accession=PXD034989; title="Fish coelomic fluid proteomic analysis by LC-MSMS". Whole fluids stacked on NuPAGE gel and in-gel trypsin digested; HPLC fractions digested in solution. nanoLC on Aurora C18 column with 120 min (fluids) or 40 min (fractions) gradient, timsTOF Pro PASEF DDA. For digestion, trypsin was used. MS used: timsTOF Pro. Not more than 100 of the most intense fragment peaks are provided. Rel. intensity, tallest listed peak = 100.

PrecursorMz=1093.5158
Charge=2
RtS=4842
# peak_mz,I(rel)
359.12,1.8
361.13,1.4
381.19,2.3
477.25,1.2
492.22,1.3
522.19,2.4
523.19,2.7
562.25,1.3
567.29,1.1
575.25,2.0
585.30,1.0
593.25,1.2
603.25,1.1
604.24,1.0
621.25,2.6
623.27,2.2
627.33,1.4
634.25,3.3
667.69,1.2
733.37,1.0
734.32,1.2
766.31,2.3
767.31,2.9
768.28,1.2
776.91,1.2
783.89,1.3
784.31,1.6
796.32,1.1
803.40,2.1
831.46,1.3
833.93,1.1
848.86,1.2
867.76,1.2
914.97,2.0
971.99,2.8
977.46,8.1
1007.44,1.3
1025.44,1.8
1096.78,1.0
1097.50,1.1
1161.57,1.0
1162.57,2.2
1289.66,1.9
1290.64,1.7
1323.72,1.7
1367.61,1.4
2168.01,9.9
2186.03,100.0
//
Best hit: EDNYVYLQAISSAFTAHEK [0.99]
Mods: none
Formula: C98H144N24O33
Explained intensity: 68%
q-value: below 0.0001
Residues the ladder does not order: E1-N3, A9-I10, A13-F14, T15-K19
Labelled peaks: 585.30 (y5) | 803.40 (y7 +AF) | 977.46 (y9 +SS) | 1161.57 (y11 +AI) | 1289.66 (y12 +Q) | 359.12 (b3 +EDN) | 522.19 (b4 +Y) | 621.25 (b5 +V) | 784.31 (b6 +Y) | 1025.44 (b8 +LQ) | 567.29 (y5-H2O) | 603.25 (b5-H2O) | 766.31 (b6-H2O) | 1007.44 (b8-H2O) | 2186.03 (precursor)